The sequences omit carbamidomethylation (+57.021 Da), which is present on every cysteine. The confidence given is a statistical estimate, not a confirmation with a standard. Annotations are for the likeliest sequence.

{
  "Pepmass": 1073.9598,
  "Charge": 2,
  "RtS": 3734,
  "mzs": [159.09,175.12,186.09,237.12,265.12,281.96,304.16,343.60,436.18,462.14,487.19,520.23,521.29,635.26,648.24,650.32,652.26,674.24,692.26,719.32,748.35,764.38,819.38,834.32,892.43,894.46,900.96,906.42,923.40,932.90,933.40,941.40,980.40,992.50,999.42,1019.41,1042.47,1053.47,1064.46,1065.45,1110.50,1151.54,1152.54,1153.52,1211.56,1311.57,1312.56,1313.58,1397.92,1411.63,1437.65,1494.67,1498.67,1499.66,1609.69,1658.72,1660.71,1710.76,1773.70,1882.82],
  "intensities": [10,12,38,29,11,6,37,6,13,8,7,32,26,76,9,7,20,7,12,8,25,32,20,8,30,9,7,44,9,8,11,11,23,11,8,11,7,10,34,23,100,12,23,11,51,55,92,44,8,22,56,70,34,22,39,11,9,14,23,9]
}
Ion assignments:
| m/z | ion |
|---|---|
| 175.12 | y(1) |
| 237.12 | a(2) |
| 265.12 | b(2) |
| 304.16 | y(2) |
| 436.18 | b(4) |
| 520.23 | y(4) |
| 635.26 | y(5) |
| 652.26 | b(6) |
| 692.26 | b(7)-NH3 |
| 719.32 | y(13)^2 |
| 748.35 | y(6) |
| 819.38 | y(7) |
| 906.42 | y(8) |
| 932.90 | y(18)-NH3^2 |
| 933.40 | y(18)-NH3^2+i |
| 941.40 | y(18)^2 |
| 1019.41 | b(10)-NH3 |
| 1053.47 | y(9) |
| 1064.46 | prec-H2O^2 |
| 1110.50 | y(10) |
| 1211.56 | y(11) |
| 1437.65 | y(13) |
| 1494.67 | y(14) |
| 1609.69 | y(15) |
| 1710.76 | y(16) |
Proposed sequence: TYGNTDGPETGFSAIDTDER as its M+1 isotope - strong
Modified residues: none | Formula: C89H132N24O38 | Calculated monoisotopic mass: 2144.9134 Da | Explained intensity: 53% | Source protein: Cyclin-dependent kinase 12 (CDK12, Q9NYV4)

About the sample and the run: Taxonomy: Homo sapiens. The sample: strain: U2OS; treatment: hydroxyurea; time: 24 h; extract: His10-SUMO-2 conjugate purification (denaturing). For digestion, trypsin was used. The fragmentation method was HCD.